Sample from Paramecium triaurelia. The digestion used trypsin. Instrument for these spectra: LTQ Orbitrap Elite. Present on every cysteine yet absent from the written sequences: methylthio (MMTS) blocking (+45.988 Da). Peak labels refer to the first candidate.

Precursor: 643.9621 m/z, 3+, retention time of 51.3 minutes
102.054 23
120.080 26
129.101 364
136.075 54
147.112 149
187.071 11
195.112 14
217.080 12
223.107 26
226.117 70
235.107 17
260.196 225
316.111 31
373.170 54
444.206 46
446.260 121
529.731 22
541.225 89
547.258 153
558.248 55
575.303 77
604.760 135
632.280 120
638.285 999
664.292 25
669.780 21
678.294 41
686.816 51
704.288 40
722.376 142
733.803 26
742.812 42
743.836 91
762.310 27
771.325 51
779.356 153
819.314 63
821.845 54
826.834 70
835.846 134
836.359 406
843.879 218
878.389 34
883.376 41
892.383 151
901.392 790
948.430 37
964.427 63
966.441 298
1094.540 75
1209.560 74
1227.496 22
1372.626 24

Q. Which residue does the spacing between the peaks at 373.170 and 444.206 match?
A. The interval measures 71.036 and matches alanine (A), residue mass 71.037.

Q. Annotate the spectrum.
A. 147.112 y1 +K; 260.196 y2 +L; 446.260 y4 +GE; 575.303 y5 +E; 722.376 y6 +F; 966.441 y8 +ED; 1094.540 y9 +K; 1209.560 y10 +D; 1372.626 y11 +Y; 686.816 y11 2+; 743.836 y12 2+ +N; 779.356 y13 2+ +A; 843.879 y14 2+ +E; 901.392 y15 2+ +D; 373.170 b3 +KDE; 444.206 b4 +A; 558.248 b5 +N; 964.427 b8 +YDK; 604.760 b10 2+ +ED; 678.294 b11 2+ +F; 742.812 b12 2+ +E; 771.325 b13 2+ +G; 835.846 b14 2+ +E; 892.383 b15 2+ +L; 129.101 y1-H2O; 948.430 y8-H2O; 226.117 b2-H2O; 541.225 b5-NH3; 704.288 b6-NH3; 819.314 b7-NH3; 669.780 b11-NH3 2+; 733.803 b12-H2O 2+; 762.310 b13-H2O 2+; 826.834 b14-H2O 2+; 883.376 b15-H2O 2+; 638.285 p-NH3 3+; 187.071 int(EG); 316.111 int(DEA); 102.054 immonium E; 120.080 immonium F; 136.075 immonium Y

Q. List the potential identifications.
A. KDEANYDKEDFEGELK
Posterior probability: 0.99

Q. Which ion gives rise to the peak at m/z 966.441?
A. The peak at m/z 966.441 is assigned to y8, which represents the last 8 residues (EDFEGELK), charge 1+.

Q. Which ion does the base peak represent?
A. m/z 638.285 = p-NH3 3+; the whole peptide after loss of ammonia.

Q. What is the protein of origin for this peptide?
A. Heat shock protein 70 (POCTA_138.1.T0990212, A0A8S1WRT5, Paramecium octaurelia), residues 600 to 615; it is shared, with other genes numbering 1.